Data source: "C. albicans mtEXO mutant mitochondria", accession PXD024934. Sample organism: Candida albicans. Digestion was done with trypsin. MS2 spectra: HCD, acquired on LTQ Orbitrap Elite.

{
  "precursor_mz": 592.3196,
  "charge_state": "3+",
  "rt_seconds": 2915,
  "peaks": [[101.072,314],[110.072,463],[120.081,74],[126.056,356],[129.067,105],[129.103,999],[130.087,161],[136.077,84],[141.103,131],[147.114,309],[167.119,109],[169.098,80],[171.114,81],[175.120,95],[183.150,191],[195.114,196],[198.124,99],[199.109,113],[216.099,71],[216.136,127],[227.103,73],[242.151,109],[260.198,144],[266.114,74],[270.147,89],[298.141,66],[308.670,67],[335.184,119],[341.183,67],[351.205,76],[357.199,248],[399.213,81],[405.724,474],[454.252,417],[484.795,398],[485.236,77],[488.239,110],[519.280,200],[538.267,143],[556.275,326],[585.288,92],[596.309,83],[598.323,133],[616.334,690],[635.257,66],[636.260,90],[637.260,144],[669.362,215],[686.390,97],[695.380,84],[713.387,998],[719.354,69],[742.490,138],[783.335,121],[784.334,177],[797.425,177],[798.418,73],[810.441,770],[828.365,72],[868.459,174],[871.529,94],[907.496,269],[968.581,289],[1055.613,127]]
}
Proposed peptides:
* APTASQLQAPPPPPSSTK [99%]
Molecular formula: C78H127N21O26
Theoretical neutral mass: 1773.9261 Da
Precursor mass error: +6.1 ppm
Intensity explained: 65%
Cleavages seen: 12 of 17
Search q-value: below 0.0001
Observed mass: 1773.937 Da
Annotation: 101.072 -> imm(Q); 129.103 -> y1-H2O; 130.087 -> y1-NH3; 141.103 -> a2; 147.114 -> y1; 167.119 -> PP-CO internal; 169.098 -> b2; 171.114 -> PT-CO internal; 195.114 -> PP internal; 199.109 -> PT internal; 216.099 -> SQ internal; 242.151 -> a3; 270.147 -> b3; 308.670 -> y6^2; 341.183 -> b4; 357.199 -> y7^2; 405.724 -> y8^2; 454.252 -> y9^2; 485.236 -> PTASQ internal; 519.280 -> y5; 538.267 -> b6-H2O; 556.275 -> b6; 598.323 -> y6-H2O; 616.334 -> y6; 669.362 -> b7; 695.380 -> y7-H2O; 713.387 -> y7; 797.425 -> b8; 810.441 -> y8; 868.459 -> b9; 907.496 -> y9
Looks chimeric with: KSPEAVQAILK, 2+, precursor 592.36. Ions: 216.136 -> b2; 260.198 -> y2; 742.490 -> y7; 871.529 -> y8; 968.581 -> y9; 1055.613 -> y10